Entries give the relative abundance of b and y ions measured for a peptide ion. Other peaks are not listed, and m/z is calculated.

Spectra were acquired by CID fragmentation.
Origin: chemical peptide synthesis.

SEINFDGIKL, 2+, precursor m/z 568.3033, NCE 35
{217.082, 36} "b2"
{260.197, 75} "y2"
{330.166, 12} "b3"
{373.281, 3} "y3"
{430.302, 11} "y4"
{444.209, 8} "b4"
{460.266, 23} "y8++"
{502.756, 11} "b9++"
{524.787, 3} "y9++"
{545.329, 22} "y5"
{591.277, 9} "b5"
{692.398, 17} "y6"
{706.304, 10} "b6"
{763.326, 4} "b7"
{806.441, 54} "y7"
{876.410, 100} "b8"
{919.525, 67} "y8"
{1004.505, 15} "b9"

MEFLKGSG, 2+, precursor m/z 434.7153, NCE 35
{261.090, 49} "b2"
{304.674, 2} "y6++"
{348.188, 7} "y4"
{397.199, 3} "b7++"
{408.159, 9} "b3"
{461.272, 15} "y5"
{521.243, 3} "b4"
{608.340, 100} "y6"
{649.338, 1} "b5"
{737.383, 18} "y7"

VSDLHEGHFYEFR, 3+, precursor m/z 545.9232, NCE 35
{187.108, 4} "b2"
{302.135, 7} "b3"
{322.187, 26} "y2"
{381.184, 5} "y5++"
{415.219, 4} "b4"
{438.204, 18} "b8++"
{449.714, 4} "y6++"
{451.230, 9} "y3"
{478.225, 17} "y7++"
{511.738, 14} "b9++"
{552.278, 2} "b5"
{593.270, 5} "b10++"
{611.275, 44} "y9++"
{614.293, 20} "y4"
{657.791, 27} "b11++"
{667.817, 28} "y10++"
{681.320, 7} "b6"
{725.331, 79} "y11++"
{738.342, 1} "b7"
{761.362, 21} "y5"
{768.847, 100} "y12++"
{875.401, 7} "b8"
{955.442, 4} "y7"
{1084.485, 2} "y8"